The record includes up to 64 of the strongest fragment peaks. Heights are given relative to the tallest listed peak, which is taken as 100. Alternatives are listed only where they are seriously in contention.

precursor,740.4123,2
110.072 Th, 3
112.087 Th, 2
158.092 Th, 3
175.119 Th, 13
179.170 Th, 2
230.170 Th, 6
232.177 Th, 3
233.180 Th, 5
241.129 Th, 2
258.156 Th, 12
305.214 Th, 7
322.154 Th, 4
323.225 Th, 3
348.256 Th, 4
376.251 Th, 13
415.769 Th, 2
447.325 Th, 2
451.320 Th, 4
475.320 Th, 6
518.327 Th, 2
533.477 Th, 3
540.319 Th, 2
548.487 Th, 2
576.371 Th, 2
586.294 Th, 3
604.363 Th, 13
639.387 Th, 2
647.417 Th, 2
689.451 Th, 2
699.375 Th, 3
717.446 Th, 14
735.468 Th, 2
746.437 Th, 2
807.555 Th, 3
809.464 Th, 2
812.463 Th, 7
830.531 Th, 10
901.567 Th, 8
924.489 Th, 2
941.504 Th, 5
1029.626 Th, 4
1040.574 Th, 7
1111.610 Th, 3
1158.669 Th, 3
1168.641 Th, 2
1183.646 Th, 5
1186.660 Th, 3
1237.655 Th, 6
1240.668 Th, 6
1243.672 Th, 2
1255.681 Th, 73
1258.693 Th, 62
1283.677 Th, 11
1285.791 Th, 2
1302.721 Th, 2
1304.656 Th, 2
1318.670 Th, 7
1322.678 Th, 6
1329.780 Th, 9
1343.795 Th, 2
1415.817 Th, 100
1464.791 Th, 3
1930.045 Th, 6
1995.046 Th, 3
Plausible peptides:
1) (tmtpro)-AVEILAQEM(ox)R (99%)
PTMs: a TMTpro tag on the N-terminus and oxidation on M9
Chemical formula: C57[13C]7H111N15[15N]2O20S
Monoisotopic mass: 1478.8088 Da
Error: +0.9 ppm
Intensity explained: 29%
Bond coverage: 9 of 9
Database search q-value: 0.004
Protein match: Sterol carrier protein 2 (SCP2, A0A9F2WCJ2)
Neutral mass: 1478.810 Da
Fragment annotation:
110.072 Th, 3 [?]
112.087 Th, 2 [immonium R-NH3]
158.092 Th, 3 [y1-NH3]
175.119 Th, 13 [y1]
179.170 Th, 2 [?]
230.170 Th, 6 [?]
232.177 Th, 3 [?]
233.180 Th, 5 [?]
241.129 Th, 2 [?]
258.156 Th, 12 [y2-CH4SO]
305.214 Th, 7 [whole tag]
322.154 Th, 4 [y2]
323.225 Th, 3 [?]
348.256 Th, 4 [a1]
376.251 Th, 13 [b1]
415.769 Th, 2 [?]
447.325 Th, 2 [a2]
451.320 Th, 4 [?]
475.320 Th, 6 [b2]
518.327 Th, 2 [?]
533.477 Th, 3 [?]
540.319 Th, 2 [?]
548.487 Th, 2 [?]
576.371 Th, 2 [a3]
586.294 Th, 3 [y5-CH4SO]
604.363 Th, 13 [b3]
639.387 Th, 2 [?]
647.417 Th, 2 [?]
689.451 Th, 2 [a4]
699.375 Th, 3 [y6-CH4SO]
717.446 Th, 14 [b4]
735.468 Th, 2 [?]
746.437 Th, 2 [?]
807.555 Th, 3 [?]
809.464 Th, 2 [?]
812.463 Th, 7 [y7-CH4SO]
830.531 Th, 10 [b5]
901.567 Th, 8 [b6]
924.489 Th, 2 [?]
941.504 Th, 5 [y8-CH4SO]
1029.626 Th, 4 [b7]
1040.574 Th, 7 [y9-CH4SO]
1111.610 Th, 3 [?]
1158.669 Th, 3 [b8]
1168.641 Th, 2 [?]
1183.646 Th, 5 [?]
1186.660 Th, 3 [?]
1237.655 Th, 6 [?]
1240.668 Th, 6 [?]
1243.672 Th, 2 [?]
1255.681 Th, 73 [?]
1258.693 Th, 62 [?]
1283.677 Th, 11 [?]
1285.791 Th, 2 [?]
1302.721 Th, 2 [?]
1304.656 Th, 2 [?]
1318.670 Th, 7 [?]
1322.678 Th, 6 [?]
1329.780 Th, 9 [?]
1343.795 Th, 2 [?]
1415.817 Th, 100 [?]
1464.791 Th, 3 [?]
1930.045 Th, 6 [?]
1995.046 Th, 3 [?]

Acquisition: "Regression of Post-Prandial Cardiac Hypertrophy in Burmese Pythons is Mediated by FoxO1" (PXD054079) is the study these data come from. The material is from Python bivittatus. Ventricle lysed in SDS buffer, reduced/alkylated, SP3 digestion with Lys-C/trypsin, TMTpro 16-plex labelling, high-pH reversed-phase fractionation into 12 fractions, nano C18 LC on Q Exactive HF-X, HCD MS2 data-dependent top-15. Experimental condition: material: heart ventricle tissue; mixed: pooled feeding timepoints (TMT multiplex). The protease used was trypsin. Run on Q Exactive HF-X. Where isotope peaks gave a fragment's charge, it was converted to its singly charged m/z.